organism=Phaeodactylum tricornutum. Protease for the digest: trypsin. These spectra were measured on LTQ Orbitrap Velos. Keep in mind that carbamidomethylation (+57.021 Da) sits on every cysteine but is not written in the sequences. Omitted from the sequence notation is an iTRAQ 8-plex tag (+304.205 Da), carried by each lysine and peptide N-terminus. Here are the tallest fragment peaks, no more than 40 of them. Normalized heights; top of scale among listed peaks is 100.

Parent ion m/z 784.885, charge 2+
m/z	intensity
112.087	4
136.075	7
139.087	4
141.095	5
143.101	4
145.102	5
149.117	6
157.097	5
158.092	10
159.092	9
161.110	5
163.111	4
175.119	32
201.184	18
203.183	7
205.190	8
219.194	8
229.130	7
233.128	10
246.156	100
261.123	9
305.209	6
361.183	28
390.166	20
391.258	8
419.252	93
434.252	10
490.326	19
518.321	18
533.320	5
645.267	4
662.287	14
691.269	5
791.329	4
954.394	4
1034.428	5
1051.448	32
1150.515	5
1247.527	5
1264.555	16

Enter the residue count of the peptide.
10 residues.

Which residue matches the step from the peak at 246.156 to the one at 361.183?
gap=115.027; residue=aspartate (D); residue mass=115.027

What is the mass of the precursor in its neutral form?
Taking the proton mass 1.00728 off the m/z and then multiplying by 2 gives 1567.755 Da.

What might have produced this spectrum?
  NVPYEWDDAR [0.99]

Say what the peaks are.
175.119 is y1+, 246.156 is y2+, 361.183 is y3+, 662.287 is y5+, 791.329 is y6+, 954.394 is y7+, 1051.448 is y8+, 1150.515 is y9+, 419.252 is b1+, 518.321 is b2+, 158.092 is y1-NH3+, 229.130 is y2-NH3+, 645.267 is y5-NH3+, 1034.428 is y8-NH3+, 391.258 is a1+, 490.326 is a2+, 233.128 is PY-CO internal, 261.123 is PY internal, 390.166 is PYE internal, 691.269 is PYEWD internal, 112.087 is R-NH3 immonium, 136.075 is Y immonium, 159.092 is W immonium

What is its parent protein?
RRM domain-containing protein (PTTT1_LOCUS36835, A0A8J9T1G1), residues 222 to 231.

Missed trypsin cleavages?
Missed cleavages: none.